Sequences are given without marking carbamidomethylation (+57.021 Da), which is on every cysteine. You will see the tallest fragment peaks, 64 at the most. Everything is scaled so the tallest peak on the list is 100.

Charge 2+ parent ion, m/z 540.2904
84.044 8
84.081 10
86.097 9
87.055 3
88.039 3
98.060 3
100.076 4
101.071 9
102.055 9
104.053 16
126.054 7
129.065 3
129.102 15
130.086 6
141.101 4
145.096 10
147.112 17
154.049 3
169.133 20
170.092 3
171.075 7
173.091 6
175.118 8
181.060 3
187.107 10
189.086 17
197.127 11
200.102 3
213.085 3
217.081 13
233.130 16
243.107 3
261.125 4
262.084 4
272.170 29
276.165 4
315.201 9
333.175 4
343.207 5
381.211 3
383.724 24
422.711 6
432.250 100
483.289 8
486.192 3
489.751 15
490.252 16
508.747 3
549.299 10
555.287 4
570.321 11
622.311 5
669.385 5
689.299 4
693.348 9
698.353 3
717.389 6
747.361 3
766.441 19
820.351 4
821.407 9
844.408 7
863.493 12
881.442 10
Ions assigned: y1 +K at 147.112 | y3 +PA at 315.201 | y5 +PA at 483.289 | y6 +S at 570.321 | y7 +V at 669.385 | y8 +P at 766.441 | y8++ at 383.724 | y9 +P at 863.493 | y9++ at 432.250 | b2 +SE at 217.081 | y1-H2O at 129.102 | y1-NH3 at 130.086 | b8-H2O at 747.361 | b9-H2O at 844.408 | a2 at 189.086 | int(PV-CO) at 169.133 | int(VS) at 187.107 | int(PV) at 197.127 | int(PPVS) at 381.211 | int(PPVSPA) at 549.299 | Imm-E-H2O at 84.044 | Imm-K-NH3 at 84.081 | Imm-E at 102.055
Proposed peptide: SEPPVSPAPAK
Confidence: 0.99
Modifications: none; Molecular formula: C48H78N12O16; Calculated mass: 1078.5659 Da; Precursor mass error: +0.3 ppm; Intensity explained: 56%; Cleavages seen: 7 of 10; Neutral mass: 1078.566 Da; Residues the ladder does not order: S1-E2, P7-A8, P9-A10

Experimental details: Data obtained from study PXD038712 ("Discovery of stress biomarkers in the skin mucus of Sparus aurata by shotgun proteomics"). The material is from Sparus aurata. Conditions of this sample: material: skin mucus; treatment: hypoxia. The peptides come from proteins digested with trypsin. Instrument | Q Exactive.